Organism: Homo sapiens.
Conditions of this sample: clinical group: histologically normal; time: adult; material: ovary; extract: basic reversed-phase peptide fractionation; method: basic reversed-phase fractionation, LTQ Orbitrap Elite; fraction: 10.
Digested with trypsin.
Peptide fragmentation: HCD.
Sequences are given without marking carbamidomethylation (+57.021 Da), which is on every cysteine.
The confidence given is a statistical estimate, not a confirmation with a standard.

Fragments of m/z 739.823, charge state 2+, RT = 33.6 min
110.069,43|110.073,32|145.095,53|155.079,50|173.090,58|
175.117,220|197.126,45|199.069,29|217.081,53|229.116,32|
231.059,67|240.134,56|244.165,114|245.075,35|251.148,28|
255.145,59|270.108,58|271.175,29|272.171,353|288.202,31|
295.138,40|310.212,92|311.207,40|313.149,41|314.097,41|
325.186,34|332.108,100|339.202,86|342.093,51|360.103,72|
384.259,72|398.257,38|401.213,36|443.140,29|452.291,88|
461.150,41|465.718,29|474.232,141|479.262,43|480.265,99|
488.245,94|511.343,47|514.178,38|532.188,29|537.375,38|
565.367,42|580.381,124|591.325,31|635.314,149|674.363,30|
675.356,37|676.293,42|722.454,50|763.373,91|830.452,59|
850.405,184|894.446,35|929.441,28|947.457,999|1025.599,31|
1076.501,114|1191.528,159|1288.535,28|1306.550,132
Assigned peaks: 175.117 y1; 272.171 y2; 401.213 y3; 488.245 y4; 635.314 y5; 763.373 y6; 850.405 y7; 947.457 y8; 474.232 y8^2; 1076.501 y9; 1191.528 y10; 1306.550 y11; 173.090 b2; 532.188 b5; 255.145 y2-NH3; 929.441 y8-H2O; 465.718 y8-NH3^2; 1288.535 y11-H2O; 155.079 b2-H2O; 270.108 b3-H2O; 514.178 b5-H2O; 145.095 a2; 199.069 internal-TD-H2O; 217.081 internal-TD; 231.059 internal-DN(deam); 245.075 internal-N(deam)E; 295.138 internal-PSQ-H2O; 313.149 internal-PSQ; 314.097 internal-TDN(deam)-H2O; 332.108 internal-TDN(deam); 342.093 internal-DN(deam)E-H2O; 360.103 internal-DN(deam)E; 461.150 internal-TDN(deam)E; 676.293 internal-PSQFSE
Interpretation: ATDN(deam)EPSQFSEPR
Reliability: secure
Calculated mass: 1477.6321 Da
Intensity explained: 71%
Protein: EMILIN-2 (EMILIN2, Q9BXX0)
Residues: 143-155